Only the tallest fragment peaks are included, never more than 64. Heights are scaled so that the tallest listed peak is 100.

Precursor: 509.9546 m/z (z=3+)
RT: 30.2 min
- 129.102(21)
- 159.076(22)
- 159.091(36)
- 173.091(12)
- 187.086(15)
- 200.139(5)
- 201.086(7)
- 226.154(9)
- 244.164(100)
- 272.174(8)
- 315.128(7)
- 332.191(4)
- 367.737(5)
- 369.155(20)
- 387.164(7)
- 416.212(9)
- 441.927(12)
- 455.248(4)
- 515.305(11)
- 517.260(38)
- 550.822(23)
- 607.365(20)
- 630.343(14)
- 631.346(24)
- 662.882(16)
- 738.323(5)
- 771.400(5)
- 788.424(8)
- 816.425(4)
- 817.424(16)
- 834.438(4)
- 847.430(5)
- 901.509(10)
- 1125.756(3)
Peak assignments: y9 at 901.509; y10++ +K at 515.305; y11++ +A at 550.822; y12++ +L at 607.365; b4 at 315.128; b9 at 771.400
Best hit: GDAALAKGSDLLGIAR
Chance of being right: 0.90
Lower-ranked matches: none
Mods: none | Chemical formula: C65H114N20O22 | Theoretical neutral mass: 1526.8417 Da | Explained intensity: 15% | Cleavages seen: 5 of 15 | Order not shown by the fragments: G1-A4, G8-S9, D10-R16
Likely also present: EAWLTGDPK (2+), giving b2 at 201.086; y2 at 244.164; b3 at 387.164; y4 at 416.212; y5 at 517.260; y6 at 630.343; y7 at 816.425

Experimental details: Proteins were cut into peptides with trypsin. Data were collected with HCD fragmentation on Orbitrap Fusion Lumos.